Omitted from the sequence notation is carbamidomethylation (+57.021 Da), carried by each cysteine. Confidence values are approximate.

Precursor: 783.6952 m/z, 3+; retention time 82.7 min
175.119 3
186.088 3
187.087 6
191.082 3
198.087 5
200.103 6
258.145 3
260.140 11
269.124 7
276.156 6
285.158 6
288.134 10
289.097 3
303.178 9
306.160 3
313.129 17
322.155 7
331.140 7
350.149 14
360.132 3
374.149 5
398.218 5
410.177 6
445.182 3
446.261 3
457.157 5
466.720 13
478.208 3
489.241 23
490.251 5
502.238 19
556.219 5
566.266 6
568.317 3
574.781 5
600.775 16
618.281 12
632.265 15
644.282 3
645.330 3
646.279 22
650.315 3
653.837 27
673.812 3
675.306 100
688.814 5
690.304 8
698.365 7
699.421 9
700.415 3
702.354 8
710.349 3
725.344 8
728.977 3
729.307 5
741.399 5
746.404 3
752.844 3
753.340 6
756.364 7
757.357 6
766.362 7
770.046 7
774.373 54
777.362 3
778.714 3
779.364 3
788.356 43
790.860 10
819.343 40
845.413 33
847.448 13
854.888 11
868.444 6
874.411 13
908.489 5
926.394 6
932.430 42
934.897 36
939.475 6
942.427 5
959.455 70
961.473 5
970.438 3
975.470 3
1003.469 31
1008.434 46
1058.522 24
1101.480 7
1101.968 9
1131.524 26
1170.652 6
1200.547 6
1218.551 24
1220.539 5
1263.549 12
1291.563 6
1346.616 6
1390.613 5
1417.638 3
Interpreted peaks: 175.119 y1, 186.088 int(NA), 200.103 int(AQ), 285.158 int(VNA), 289.097 int(QC), 303.178 y2, 360.132 int(AQC), 374.149 int(CVN), 410.177 b6^2, 466.720 b7^2, 489.241 y4, 502.238 b8^2, 566.266 b9^2, 600.775 y11-18^2, 618.281 y5, 646.279 b10^2, 673.812 y12^2, 675.306 y6, 690.304 b5, 752.844 b12^2, 756.364 y7-18, 774.373 y7, 788.356 b13^2, 819.343 b6, 845.413 y8, 932.430 b7, 942.427 y9-17, 959.455 y9, 975.470 a8, 1003.469 b8, 1058.522 y10, 1131.524 b9, 1200.547 y11-18, 1218.551 y11, 1291.563 b10, 1346.616 y12, 1390.613 b11, 1417.638 y13
Peptide candidates:
* RM[+15.9949]AWEEIAQCVNAVGEGEQR - 99%
Modifications: oxidation on M2 | Chemical formula: C96H153N31O34S2 | Theoretical neutral mass: 2348.0638 Da | Error: +0.0 ppm | Intensity explained: 59% | Backbone bonds with an ion: 14 of 19 | Protein match: Myb/SANT-like DNA-binding domain-containing protein 4 (MSANTD4, Q8NCY6)

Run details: The sample was obtained from Homo sapiens. Digestion protease: trypsin. Note that fragmentation was by HCD.